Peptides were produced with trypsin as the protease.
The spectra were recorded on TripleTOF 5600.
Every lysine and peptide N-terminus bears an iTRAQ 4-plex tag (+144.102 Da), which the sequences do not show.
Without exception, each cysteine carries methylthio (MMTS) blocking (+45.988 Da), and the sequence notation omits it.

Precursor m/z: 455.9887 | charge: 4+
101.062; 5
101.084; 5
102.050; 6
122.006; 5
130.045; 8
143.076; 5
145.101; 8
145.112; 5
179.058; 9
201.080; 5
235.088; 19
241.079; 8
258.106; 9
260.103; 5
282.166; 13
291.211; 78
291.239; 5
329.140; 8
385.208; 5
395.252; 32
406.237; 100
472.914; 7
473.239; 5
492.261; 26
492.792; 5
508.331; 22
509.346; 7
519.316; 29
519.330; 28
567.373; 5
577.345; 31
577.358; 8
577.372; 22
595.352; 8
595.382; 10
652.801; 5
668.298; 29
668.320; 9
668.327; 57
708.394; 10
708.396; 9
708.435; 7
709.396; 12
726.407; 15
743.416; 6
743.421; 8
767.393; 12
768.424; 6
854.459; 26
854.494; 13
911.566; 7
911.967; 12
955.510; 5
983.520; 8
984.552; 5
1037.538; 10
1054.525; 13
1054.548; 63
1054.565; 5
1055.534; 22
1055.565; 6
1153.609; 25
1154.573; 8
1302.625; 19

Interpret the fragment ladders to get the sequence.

The precursor sits at m/z 455.9887 with charge 4+, so the neutral mass is 1819.926 Da.

For the y series, read from the C-terminus and start from water plus a proton (19.018):
y1 291.211: +272.193 = K(+144.10)
y2 406.237: +115.026 = D
y3 519.330: +113.093 = L/I
y4 668.320: +148.990 = C(+45.99)
y5 767.393: +99.073 = V
Beyond the last y ion, up to the whole peptide (MH+): 1053.54 = a gap of unknown composition

For the b series, read from the N-terminus and start from a proton (1.007):
b1 282.166: +281.159 = H with the terminal +144.10
b2 395.252: +113.086 = L/I
b3 508.331: +113.079 = L/I
b5 726.407: +218.076 = a mass that would fit A + M(+15.99), or M + S
b6 854.459: +128.052 = Q
b7 983.520: +129.061 = E
b8 1054.548: +71.028 = A
b9 1153.609: +99.061 = V
b10 1302.625: +149.016 = C(+45.99)
End of the b ladder to MH+ - H2O: 500.30 = a gap of unknown composition

What the steps support is HLL[218.076 Da]QEAVCLDK; they leave the rest open. L = Leu or Ile.

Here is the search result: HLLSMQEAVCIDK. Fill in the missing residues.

218.076 = SM (calculated 218.073)
Whole peptide: calculated 1819.924 Da, measured 1819.926.

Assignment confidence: 99%
Peak assignments: 291.211 (y(1)), 406.237 (y(2)), 519.330 (y(3)), 668.320 (y(4)), 767.393 (y(5)), 282.166 (b(1)), 395.252 (b(2)), 508.331 (b(3)), 726.407 (b(5)), 854.459 (b(6)), 983.520 (b(7)), 492.261 (b(7)(2+)), 1054.548 (b(8)), 1153.609 (b(9)), 1302.625 (b(10)), 577.358 (b(4)-H2O), 708.396 (b(5)-H2O), 1037.538 (b(8)-NH3), 955.510 (a(7)), 258.106 (QE internal), 260.103 (MQ internal)